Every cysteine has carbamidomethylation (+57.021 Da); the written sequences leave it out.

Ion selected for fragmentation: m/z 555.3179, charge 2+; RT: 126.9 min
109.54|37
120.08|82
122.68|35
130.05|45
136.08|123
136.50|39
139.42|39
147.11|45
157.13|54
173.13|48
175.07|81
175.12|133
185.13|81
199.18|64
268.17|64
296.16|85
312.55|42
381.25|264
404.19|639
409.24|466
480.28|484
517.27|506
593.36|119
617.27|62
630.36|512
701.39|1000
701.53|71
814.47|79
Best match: [Gln->pyro-Glu]-QALIALIGGDR
Confidence: confident
Close rivals: -
Chemical formula: C49H84N14O15
Calculated mass: 1108.6241 Da
Precursor mass error: -2.5 ppm
Explained intensity: 85%
Bond coverage: 6 of 10
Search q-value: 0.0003
Precursor neutral mass: 1108.621 Da
Stretches of unproven order: Q1-L3, G8-D10
Matched peaks: 157.13 AL-CO internal, 175.12 y1, 185.13 AL internal, 268.17 a3, 296.16 b3, 381.25 a4, 404.19 y4, 409.24 b4, 480.28 b5, 517.27 y5, 593.36 b6, 630.36 y6, 701.39 y7, 814.47 y8

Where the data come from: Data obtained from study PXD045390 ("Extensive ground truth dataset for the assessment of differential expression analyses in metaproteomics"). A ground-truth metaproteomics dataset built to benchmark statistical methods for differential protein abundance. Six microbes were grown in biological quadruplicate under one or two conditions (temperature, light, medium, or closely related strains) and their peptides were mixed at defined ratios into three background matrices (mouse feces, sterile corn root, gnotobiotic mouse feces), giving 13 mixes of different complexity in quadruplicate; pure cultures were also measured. The protein sample was treated with trypsin for digestion. Which instrument and fragmentation? Orbitrap Exploris 480 and HCD.